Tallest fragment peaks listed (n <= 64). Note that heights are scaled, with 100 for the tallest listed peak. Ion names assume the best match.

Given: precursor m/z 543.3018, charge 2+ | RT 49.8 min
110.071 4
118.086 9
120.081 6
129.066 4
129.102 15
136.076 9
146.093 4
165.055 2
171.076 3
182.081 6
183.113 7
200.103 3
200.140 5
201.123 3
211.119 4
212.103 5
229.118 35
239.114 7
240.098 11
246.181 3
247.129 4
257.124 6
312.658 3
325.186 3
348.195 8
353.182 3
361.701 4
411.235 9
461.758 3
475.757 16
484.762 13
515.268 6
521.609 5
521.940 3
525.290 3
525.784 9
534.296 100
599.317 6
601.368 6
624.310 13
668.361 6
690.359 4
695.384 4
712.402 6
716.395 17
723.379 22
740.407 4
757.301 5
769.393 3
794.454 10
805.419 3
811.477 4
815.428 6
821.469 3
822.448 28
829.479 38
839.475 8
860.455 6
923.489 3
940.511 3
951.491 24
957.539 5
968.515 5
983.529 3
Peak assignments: 118.086 y1 +V, 247.129 y2 +E, 601.368 y5 +RVV, 716.395 y6 +D, 829.479 y7 +I, 957.539 y8 +Q, 257.124 b2 +QQ, 740.407 b6, 839.475 b7 +V, 968.515 b8 +E, 484.762 b8++, 229.118 y2-H2O, 940.511 y8-NH3, 239.114 b2-H2O, 240.098 b2-NH3, 353.182 b3-NH3, 624.310 b5-NH3, 312.658 b5-NH3++, 723.379 b6-NH3, 361.701 b6-H2O++, 821.469 b7-H2O, 822.448 b7-NH3, 411.235 b7-H2O++, 951.491 b8-NH3, 475.757 b8-H2O++, 811.477 a7, 534.296 parent-H2O++
Sequence: QQIDRVVEV [0.99]
Modified residues: none | Error: +1.3 ppm | Intensity explained: 68% | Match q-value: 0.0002 | Order not shown by the fragments: R5-V6

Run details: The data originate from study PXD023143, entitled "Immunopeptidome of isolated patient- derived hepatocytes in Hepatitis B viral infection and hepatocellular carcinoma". Sample origin: Homo sapiens. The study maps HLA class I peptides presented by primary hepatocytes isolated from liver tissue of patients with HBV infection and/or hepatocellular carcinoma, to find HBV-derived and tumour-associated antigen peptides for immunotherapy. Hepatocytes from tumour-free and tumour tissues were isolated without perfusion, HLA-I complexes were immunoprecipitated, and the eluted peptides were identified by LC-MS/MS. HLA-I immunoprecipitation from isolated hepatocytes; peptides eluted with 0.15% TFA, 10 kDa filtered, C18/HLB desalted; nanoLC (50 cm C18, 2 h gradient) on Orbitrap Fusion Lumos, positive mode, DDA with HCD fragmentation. Recorded for this sample: extract: HLA-I bound peptides (immunoprecipitation). Was there a digestion step? No, the peptides were measured without protease treatment. Fragmentation was carried out by HCD, with Orbitrap Fusion Lumos as the instrument.